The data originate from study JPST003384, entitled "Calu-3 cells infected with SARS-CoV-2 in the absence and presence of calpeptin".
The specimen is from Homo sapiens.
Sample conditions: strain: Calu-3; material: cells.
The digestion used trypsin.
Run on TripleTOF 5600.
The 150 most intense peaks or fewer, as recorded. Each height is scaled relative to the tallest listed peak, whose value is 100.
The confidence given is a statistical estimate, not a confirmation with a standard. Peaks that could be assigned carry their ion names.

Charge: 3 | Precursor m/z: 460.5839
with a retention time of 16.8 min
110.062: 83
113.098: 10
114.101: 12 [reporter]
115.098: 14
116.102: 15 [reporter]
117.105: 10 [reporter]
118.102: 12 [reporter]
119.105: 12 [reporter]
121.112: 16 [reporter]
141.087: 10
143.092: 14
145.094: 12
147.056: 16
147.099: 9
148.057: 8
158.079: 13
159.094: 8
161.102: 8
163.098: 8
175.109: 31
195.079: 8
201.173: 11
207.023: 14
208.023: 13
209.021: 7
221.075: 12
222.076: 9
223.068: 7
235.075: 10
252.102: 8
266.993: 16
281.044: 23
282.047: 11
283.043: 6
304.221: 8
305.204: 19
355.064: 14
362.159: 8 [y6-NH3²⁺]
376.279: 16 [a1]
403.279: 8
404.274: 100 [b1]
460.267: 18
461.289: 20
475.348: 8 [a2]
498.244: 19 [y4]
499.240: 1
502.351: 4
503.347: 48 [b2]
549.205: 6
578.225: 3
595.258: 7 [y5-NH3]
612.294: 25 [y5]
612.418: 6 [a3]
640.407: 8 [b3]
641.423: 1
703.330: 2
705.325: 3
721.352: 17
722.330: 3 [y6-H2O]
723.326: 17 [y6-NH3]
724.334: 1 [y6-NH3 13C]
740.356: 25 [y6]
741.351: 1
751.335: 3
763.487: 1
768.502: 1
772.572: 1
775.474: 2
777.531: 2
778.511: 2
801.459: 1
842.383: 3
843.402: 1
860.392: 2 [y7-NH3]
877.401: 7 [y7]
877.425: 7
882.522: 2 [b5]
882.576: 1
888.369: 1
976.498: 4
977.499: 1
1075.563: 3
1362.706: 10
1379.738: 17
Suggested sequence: [iTRAQ8plex]-VVHQNHGER [98%]
PTMs: an iTRAQ 8-plex tag on the N-terminus
Elemental formula: C51[13C]7H94N21[15N]O17
Theoretical neutral mass: 1378.7372 Da
Error: -5.3 ppm
Protein match: Unconventional myosin-Ic (MYO1C, O00159)
Residues: 227-235
Taxon: Homo sapiens
Measured neutral mass: 1378.730 Da
Order not shown by the fragments: H6-R9